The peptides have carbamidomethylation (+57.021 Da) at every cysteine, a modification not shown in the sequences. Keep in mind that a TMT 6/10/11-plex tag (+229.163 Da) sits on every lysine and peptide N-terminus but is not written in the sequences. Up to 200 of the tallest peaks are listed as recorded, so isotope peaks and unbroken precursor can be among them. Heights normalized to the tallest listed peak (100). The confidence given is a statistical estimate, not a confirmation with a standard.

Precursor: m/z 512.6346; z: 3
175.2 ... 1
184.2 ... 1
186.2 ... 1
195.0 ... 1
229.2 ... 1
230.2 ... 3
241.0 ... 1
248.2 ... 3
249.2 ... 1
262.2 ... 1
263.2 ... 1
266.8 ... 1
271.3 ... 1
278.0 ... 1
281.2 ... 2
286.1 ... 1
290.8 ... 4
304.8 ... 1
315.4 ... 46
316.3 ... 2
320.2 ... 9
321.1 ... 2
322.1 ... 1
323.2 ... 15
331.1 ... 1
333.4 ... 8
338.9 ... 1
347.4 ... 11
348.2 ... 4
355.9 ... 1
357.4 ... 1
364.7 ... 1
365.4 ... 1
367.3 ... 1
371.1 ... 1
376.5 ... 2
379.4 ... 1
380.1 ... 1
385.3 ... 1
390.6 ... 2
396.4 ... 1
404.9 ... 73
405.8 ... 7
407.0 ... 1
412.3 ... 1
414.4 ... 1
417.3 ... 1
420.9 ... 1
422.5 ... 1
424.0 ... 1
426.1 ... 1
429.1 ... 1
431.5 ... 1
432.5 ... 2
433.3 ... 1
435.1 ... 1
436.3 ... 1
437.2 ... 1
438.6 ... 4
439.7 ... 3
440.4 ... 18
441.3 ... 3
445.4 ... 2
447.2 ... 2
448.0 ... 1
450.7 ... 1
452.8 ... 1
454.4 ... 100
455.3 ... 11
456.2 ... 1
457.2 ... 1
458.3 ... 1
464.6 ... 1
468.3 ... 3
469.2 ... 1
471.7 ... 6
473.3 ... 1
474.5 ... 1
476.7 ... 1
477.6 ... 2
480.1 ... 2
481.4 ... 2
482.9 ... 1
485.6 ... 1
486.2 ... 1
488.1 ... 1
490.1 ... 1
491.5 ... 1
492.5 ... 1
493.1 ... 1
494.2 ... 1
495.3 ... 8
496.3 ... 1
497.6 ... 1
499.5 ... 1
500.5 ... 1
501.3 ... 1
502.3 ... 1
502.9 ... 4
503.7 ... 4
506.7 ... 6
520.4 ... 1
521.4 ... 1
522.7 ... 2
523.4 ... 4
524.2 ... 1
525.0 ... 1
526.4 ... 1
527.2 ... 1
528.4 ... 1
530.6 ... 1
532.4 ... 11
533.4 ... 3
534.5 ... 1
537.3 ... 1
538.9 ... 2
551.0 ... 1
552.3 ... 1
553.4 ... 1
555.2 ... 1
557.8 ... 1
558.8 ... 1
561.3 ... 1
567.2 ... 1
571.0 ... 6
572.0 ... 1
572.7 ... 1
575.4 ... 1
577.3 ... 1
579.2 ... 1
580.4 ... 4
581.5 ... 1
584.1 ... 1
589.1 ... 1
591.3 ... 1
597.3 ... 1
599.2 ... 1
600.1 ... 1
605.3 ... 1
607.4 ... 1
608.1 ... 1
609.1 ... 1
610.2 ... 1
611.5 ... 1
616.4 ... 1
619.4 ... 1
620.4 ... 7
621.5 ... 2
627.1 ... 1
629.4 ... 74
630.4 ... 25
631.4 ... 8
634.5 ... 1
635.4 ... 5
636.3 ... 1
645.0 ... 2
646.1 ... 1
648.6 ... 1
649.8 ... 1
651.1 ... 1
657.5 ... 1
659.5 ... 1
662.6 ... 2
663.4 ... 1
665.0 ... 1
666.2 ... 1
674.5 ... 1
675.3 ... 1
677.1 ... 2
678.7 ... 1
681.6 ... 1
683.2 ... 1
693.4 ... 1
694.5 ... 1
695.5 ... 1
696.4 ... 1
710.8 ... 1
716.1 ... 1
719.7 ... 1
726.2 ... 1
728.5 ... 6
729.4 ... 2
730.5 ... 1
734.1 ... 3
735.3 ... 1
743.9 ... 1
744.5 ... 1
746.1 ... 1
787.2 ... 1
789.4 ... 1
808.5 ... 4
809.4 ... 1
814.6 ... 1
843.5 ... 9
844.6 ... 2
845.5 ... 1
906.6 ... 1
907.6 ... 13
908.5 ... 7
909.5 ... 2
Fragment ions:
y4: 532.4
y5 +P: 629.4
y5²⁺: 315.4
y6 +V: 728.5
y7 +D: 843.5
b3 +HGV: 523.4
b4 +G: 580.4
b4²⁺: 290.8
b5²⁺ +L: 347.4
b6 +D: 808.5
b6²⁺: 404.9
b7 +V: 907.6
b7²⁺: 454.4
b8²⁺ +P: 502.9
a3: 495.3
b3+i: 524.2
y4+i: 533.4
b4+i: 581.5
y5+i: 630.4
y6+i: 729.4
b6+i: 809.4
y7+i: 844.6
b7+i: 908.5
Candidate sequences:
* HGVGLDVPPIFR (very strong, 99%)
Mods: only the fixed ones | Calculated monoisotopic mass: 1534.8823 Da | Mass error: -0.2 ppm | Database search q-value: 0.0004 | Protein match: Schlafen family member 5 (SLFN5, Q08AF3) | Residues: 72-83 | Precursor neutral mass: 1534.882 Da | Order taken from the database: H1-V3, P9-R12

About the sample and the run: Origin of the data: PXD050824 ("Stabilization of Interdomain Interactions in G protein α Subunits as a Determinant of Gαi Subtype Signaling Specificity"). organism=Homo sapiens. The digestion used trypsin. The instrument in this experiment was Orbitrap Fusion; ions were fragmented by CID. Fragment m/z values are accurate only to about 0.5.